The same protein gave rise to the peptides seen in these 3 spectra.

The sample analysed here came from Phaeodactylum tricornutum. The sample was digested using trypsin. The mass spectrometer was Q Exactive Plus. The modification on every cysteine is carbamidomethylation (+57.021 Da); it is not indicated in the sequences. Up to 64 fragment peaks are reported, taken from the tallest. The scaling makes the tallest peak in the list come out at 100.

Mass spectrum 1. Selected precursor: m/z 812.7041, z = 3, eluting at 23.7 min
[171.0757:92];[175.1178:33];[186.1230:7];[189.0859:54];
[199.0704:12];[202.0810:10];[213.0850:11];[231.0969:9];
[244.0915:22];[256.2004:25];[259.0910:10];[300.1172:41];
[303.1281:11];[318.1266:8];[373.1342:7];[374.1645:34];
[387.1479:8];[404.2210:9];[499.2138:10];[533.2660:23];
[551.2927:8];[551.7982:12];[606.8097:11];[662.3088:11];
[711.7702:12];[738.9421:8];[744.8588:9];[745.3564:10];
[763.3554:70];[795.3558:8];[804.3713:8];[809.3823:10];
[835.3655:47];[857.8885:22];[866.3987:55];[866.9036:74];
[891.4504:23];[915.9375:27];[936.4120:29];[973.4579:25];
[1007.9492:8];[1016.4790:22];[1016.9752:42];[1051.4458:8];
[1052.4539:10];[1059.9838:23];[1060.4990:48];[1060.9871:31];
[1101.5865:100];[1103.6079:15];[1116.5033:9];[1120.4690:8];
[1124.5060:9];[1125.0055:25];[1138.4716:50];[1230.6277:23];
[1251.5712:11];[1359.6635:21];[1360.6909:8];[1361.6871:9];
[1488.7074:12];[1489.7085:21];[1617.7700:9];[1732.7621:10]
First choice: STESSNVNEEEEPLKTEEQTR, 99%
Fragment matches:
175.1178: y1
404.2210: y3
533.2660: y4
662.3088: y5
763.3554: y6
891.4504: y7
1101.5865: y9
551.2927: y9(2+)
1230.6277: y10
1359.6635: y11
1488.7074: y12
744.8588: y12(2+)
1617.7700: y13
809.3823: y13(2+)
866.3987: y14(2+)
915.9375: y15(2+)
1016.4790: y17(2+)
1059.9838: y18(2+)
1124.5060: y19(2+)
189.0859: b2
318.1266: b3
606.8097: y10-H2O(2+)
857.8885: y14-NH3(2+)
171.0757: b2-H2O
300.1172: b3-H2O
387.1479: b4-H2O
1007.9492: b18-H2O(2+)
202.0810: internal-SN
213.0850: internal-TE-H2O
231.0969: internal-TE
244.0915: internal-NE
259.0910: internal-EE
373.1342: internal-NEE
745.3564: y12(2+) isotope
866.9036: y14(2+) isotope
1016.9752: y17(2+) isotope
1489.7085: y12 isotope

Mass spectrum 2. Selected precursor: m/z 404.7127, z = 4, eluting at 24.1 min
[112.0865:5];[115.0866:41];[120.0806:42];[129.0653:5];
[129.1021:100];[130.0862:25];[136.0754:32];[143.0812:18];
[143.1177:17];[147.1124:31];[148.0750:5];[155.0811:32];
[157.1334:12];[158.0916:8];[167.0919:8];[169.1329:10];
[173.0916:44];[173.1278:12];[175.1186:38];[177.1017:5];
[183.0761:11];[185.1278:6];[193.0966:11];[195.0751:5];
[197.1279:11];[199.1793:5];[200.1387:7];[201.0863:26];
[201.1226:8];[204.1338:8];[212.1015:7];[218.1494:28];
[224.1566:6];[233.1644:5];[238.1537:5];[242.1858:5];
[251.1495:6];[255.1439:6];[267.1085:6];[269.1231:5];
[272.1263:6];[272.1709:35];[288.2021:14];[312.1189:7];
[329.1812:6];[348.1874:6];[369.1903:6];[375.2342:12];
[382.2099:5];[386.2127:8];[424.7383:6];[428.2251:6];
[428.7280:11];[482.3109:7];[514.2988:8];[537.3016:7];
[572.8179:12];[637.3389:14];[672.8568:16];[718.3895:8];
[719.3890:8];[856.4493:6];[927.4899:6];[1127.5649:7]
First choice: AAEAEALRKAEEEAK, 99%
Fragment matches:
147.1124: y1
218.1494: y2
537.3016: y9(2+)
572.8179: y10(2+)
382.2099: y10(3+)
637.3389: y11(2+)
672.8568: y12(2+)
369.1903: y13(4+)
143.0812: b2
272.1263: b3
129.1021: y1-H2O
130.0862: y1-NH3
200.1387: y2-H2O
201.1226: y2-NH3
329.1812: y3-H2O
115.0866: a2
112.0865: immonium R-NH3

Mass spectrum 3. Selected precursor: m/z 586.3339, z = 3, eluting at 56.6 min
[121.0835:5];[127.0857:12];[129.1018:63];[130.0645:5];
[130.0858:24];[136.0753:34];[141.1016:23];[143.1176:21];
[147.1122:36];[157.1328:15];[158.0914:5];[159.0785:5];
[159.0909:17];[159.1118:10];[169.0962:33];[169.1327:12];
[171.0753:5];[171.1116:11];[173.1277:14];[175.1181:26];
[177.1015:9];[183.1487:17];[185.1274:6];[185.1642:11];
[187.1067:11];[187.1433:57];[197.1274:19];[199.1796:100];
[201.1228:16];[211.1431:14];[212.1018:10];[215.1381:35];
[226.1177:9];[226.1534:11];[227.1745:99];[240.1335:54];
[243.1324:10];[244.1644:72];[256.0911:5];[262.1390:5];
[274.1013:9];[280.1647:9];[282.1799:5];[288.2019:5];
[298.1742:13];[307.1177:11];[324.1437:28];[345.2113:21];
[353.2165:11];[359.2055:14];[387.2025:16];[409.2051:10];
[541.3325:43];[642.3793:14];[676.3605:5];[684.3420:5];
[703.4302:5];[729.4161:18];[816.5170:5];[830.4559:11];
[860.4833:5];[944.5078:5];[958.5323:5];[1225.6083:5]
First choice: IIIPAAFSNTSTPVTPK, 99%
Fragment matches:
147.1122: y1
244.1644: y2
345.2113: y3
541.3325: y5
642.3793: y6
729.4161: y7
830.4559: y8
944.5078: y9
227.1745: b2
129.1018: y1-H2O
130.0858: y1-NH3
226.1534: y2-H2O
199.1796: a2
240.1335: internal-PAA
280.1647: internal-TPV-H2O
282.1799: internal-IPA
298.1742: internal-TPV
353.2165: internal-IPAA
387.2025: internal-PAAF

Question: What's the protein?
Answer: Uncharacterized protein (PHATRDRAFT_42911, B7FQ00).

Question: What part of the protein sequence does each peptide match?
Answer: STESSNVNEEEEPLKTEEQTR (36-56), AAEAEALRKAEEEAK (82-96), IIIPAAFSNTSTPVTPK (280-296).

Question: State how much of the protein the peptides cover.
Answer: 53 of 393 residues covered (13%).